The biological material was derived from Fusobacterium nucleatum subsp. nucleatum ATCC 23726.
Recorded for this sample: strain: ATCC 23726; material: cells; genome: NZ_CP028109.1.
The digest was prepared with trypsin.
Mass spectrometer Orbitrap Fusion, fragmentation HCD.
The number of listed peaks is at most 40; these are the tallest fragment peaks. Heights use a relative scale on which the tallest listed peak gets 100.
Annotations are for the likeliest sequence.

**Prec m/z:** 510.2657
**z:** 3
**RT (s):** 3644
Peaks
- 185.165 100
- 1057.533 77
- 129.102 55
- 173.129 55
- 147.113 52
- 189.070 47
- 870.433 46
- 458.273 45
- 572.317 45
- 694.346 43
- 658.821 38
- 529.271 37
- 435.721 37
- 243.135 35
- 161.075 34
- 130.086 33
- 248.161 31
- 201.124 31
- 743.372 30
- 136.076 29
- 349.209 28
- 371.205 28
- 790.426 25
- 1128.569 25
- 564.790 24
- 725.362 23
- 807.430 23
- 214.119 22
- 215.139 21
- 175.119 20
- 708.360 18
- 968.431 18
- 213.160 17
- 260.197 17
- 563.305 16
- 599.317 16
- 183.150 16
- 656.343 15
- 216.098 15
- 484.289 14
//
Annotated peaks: {"y1-H2O": 129.102, "y1-NH3": 130.086, "imm Y": 136.076, "y1": 147.113, "a2": 185.165, "b2": 213.160, "y2": 248.161, "y3": 349.209, "y8++": 529.271, "y9++": 564.790, "y11++": 658.821, "y12++": 708.360, "y8": 1057.533, "y9": 1128.569}
Call: IVGMAPYRYETTK, firm
Mass error: -0.2 ppm; Intensity explained: 43%; Cleavages seen: 7 of 12; Protein's organism: Fusobacterium nucleatum; Order not shown by the fragments: G3-M4, P6-E10